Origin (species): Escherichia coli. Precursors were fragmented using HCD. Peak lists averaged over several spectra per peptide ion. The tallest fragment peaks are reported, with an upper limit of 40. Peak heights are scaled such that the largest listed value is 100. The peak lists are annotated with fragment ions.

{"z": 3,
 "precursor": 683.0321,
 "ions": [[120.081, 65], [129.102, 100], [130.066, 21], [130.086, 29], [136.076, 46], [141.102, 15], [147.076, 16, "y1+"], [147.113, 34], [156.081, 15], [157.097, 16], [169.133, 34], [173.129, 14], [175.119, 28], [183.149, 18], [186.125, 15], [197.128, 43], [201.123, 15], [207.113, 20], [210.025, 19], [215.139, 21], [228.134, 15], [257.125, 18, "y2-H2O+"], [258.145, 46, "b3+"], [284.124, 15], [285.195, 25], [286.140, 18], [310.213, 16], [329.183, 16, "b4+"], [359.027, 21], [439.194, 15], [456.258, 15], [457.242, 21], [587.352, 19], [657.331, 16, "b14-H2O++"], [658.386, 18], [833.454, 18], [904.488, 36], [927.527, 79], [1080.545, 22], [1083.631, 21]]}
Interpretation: SGIAPVLAGAHLEDLKEAQQ [tentative, 60%]